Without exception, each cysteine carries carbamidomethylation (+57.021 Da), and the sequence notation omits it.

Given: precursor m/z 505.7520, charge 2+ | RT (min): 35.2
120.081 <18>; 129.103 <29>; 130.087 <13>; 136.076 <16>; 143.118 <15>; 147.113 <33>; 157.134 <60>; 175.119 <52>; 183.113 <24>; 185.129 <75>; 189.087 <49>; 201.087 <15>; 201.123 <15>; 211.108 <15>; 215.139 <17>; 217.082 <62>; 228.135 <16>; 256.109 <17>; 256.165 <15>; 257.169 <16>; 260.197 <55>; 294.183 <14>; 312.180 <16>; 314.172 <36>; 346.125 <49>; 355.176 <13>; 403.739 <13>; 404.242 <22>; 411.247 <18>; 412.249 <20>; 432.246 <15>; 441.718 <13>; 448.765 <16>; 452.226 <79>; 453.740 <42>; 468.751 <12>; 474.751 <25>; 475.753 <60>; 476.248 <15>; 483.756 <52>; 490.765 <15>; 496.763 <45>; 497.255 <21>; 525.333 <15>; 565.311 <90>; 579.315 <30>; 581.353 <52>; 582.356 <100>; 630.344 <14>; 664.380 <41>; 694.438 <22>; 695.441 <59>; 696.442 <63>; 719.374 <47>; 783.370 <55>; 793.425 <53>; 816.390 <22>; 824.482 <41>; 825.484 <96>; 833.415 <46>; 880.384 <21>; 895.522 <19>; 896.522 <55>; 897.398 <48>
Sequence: INGM[Oxidation]FGDIK
Probability correct: 90%
Also possible: n/a
Calculated mass: 1009.4903 Da | Precursor error: -0.8 ppm | Cleavages seen: 5 of 8 | Protein match: 5-methyltetrahydrofolate:corrinoid/iron-sulfur protein co-methyltransferase (acsE, Q46389) | Location: 8-16 | Taxon: Moorella thermoacetica | Residues the ladder does not order: I1-N2, G3-M4, G6-D7
Explained peaks: y1 (147.113); y2 (260.197); y4 (432.246); y5 (579.315); y7 (783.370); b2 (228.135); y1-H2O (129.103); y1-NH3 (130.087); y7-CH4SO (719.374); y8-CH4SO (833.415); y8-NH3 (880.384); b2-NH3 (211.108); imm. F (120.081)
Likely interfering peptide: LAELGLVHR (2+), giving y1 (175.119); b2 (185.129); y2 (312.180); b3 (314.172); y3 (411.247); y5 (581.353); y6 (694.438)

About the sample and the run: Species sampled: Moorella thermoacetica ATCC 39073. The sample: strain: ATCC 39073. Enzyme: trypsin. Fragmentation: HCD; instrument: Orbitrap Fusion Lumos.